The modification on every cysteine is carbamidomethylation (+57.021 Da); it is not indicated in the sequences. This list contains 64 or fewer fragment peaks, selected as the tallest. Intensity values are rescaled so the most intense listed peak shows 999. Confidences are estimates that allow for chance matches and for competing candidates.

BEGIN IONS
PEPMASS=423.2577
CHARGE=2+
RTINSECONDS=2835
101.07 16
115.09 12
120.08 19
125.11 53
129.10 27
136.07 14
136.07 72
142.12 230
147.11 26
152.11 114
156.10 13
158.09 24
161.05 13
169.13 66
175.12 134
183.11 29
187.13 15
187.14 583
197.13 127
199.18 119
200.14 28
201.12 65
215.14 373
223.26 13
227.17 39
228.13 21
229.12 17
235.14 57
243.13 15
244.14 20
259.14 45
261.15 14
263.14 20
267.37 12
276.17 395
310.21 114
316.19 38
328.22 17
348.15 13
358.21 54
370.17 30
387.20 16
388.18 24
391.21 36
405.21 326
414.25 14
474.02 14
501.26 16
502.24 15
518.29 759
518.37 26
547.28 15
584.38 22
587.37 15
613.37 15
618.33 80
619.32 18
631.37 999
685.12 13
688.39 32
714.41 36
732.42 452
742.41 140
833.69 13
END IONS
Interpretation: LTIIETR
Probability correct: 99%
PTMs: none
Molecular formula: C37H68N10O12
Precursor error: -1.1 ppm
Explained intensity: 75%
Bonds covered: 6 of 6
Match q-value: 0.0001
Stretches of unproven order: none
Fragment annotation: 175.12 is y(1) +R; 276.17 is y(2) +T; 405.21 is y(3) +E; 518.29 is y(4) +I; 631.37 is y(5) +I; 316.19 is y(5)^2; 732.42 is y(6) +T; 215.14 is b(2) +LT; 328.22 is b(3) +I; 158.09 is y(1)-NH3; 259.14 is y(2)-NH3; 387.20 is y(3)-H2O; 388.18 is y(3)-NH3; 501.26 is y(4)-NH3; 613.37 is y(5)-H2O; 714.41 is y(6)-H2O; 197.13 is b(2)-H2O; 310.21 is b(3)-H2O; 187.14 is a(2); 414.25 is precursor-H2O^2; 199.18 is internal-II-CO; 227.17 is internal-II; 243.13 is internal-IE

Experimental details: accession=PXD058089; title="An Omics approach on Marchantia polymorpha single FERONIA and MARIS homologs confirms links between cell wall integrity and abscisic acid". The sample derives from Marchantia polymorpha. Experimental condition: run type: fraction series; material: thallus with rhizoids; pooled conditions: Tak-1, Tak-2, Mpfer-1, Mpmri-1; extract: strong cation exchange fractionation; fraction: SCX fraction 7. Cleaved with trypsin. Data were collected with HCD fragmentation on Q Exactive Plus.